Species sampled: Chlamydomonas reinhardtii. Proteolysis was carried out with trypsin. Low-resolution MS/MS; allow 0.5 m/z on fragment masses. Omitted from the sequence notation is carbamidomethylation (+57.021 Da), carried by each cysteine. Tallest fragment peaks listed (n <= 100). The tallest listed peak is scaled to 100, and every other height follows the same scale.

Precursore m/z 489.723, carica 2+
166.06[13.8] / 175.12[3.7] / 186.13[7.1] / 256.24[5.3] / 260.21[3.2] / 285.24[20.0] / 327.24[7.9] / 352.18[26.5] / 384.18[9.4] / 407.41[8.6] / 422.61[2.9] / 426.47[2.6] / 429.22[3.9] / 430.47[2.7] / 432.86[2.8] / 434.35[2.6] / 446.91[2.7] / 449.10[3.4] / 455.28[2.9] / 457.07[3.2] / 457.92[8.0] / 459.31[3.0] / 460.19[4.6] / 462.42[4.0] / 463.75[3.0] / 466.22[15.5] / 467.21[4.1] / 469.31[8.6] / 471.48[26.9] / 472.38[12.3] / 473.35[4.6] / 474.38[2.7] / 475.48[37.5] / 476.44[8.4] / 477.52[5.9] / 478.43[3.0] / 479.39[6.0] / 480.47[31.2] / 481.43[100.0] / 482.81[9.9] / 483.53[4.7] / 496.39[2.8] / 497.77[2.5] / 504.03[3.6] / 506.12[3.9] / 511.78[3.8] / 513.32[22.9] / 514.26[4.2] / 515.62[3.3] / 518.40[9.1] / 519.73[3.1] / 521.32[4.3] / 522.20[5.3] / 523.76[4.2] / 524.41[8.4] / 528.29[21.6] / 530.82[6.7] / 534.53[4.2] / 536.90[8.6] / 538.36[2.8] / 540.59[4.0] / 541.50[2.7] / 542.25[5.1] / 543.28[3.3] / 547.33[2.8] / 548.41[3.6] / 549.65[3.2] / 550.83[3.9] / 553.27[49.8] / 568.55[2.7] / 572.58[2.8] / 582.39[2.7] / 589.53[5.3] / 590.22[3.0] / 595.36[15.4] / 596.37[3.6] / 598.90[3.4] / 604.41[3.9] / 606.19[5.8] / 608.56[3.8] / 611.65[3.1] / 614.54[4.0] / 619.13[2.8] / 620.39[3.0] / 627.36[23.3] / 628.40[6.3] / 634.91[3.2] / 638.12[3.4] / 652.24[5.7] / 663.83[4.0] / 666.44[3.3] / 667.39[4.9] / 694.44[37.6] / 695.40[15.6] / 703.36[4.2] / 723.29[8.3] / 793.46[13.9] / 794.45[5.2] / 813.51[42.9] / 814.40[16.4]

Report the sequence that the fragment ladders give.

Precursor m/z 489.723, charge 2+, neutral mass 977.431 Da.

Starting from water plus a proton (19.018), the y series reads from the C-terminus:
y1 166.06: +147.04 = possibly F, or M(+15.99)
y2 352.18: +186.12 = W
y3 466.22: +114.04 = N
y4 595.36: +129.14 = E
y5 652.24: +56.88 = G
y6 723.29: +71.05 = A
From: last y ion; to: whole peptide (MH+); difference: 255.15 = possibly R + V (order not shown)

For the b series, read from the N-terminus and start from a proton (1.007):
b2 256.24: +255.23 = possibly R + V (order not shown)
b3 327.24: +71.00 = A
b4 384.18: +56.94 = G
b5 513.32: +129.14 = E
b6 627.36: +114.04 = N
b7 813.51: +186.15 = W
Whole peptide (MH+, less water) minus the last b ion: 146.92 = possibly F, or M(+15.99)

The steps fix [255.23]AGENW[147.04], where a mass stands for residues that they leave open.

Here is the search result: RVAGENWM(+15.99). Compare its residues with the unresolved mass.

Gap 255.23 -> RV (255.170)
Gap 147.04 -> M(+15.99) (147.035)
Its calculated mass is 977.439 Da, and the precursor gives 977.431.

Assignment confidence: near certain, 99%
Fragment matches: 813.51 -> b(7) | 480.47 -> precursor-18^2 | 352.18 -> y(2) | 627.36 -> b(6) | 513.32 -> b(5) | 814.40 -> b(7) iso1 | 466.22 -> y(3) | 595.36 -> y(4) | 166.06 -> y(1) | 384.18 -> b(4) | 407.41 -> b(7)^2 | 723.29 -> y(6) | 327.24 -> b(3) | 628.40 -> b(6) iso1 | 652.24 -> y(5) | 256.24 -> b(2) | 514.26 -> b(5) iso1 | 467.21 -> y(3) iso1 | 596.37 -> y(4) iso1